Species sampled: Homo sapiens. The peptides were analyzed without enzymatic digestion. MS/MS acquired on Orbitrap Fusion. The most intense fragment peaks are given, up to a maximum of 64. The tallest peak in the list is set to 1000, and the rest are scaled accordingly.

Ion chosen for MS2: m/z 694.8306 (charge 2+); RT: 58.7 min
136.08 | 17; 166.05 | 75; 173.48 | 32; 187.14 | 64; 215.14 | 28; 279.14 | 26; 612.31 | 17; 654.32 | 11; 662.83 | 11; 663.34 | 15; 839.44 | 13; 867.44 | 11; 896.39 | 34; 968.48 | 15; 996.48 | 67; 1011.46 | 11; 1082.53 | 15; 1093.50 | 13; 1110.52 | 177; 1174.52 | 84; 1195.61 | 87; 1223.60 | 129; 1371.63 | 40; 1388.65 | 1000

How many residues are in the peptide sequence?
Residue count: 11.

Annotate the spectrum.
166.05 y_1; 279.14 y_2; 1011.46 y_8; 1174.52 y_9; 215.14 b_2; 663.34 b_5; 867.44 b_7; 996.48 b_8; 1110.52 b_9; 1223.60 b_10; 612.31 b_10^2; 1093.50 b_9-NH3; 187.14 a_2; 839.44 a_7; 968.48 a_8; 1082.53 a_9; 1195.61 a_10; 662.83 precursor-CH4SO^2; 1388.65 precursor; 136.08 imm(Y)

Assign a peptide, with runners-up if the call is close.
{"TLYERGFENIM(ox)": "99%"}

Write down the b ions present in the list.
b2, b5, b7, b8, b9 and b10.

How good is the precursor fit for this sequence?
By calculation the m/z is 694.8294, which means an error of +1.8 ppm.

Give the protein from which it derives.
Transmembrane protein 214 (TMEM214, Q6NUQ4), residues 58 to 68.

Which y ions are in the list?
y1, y2, y8 and y9.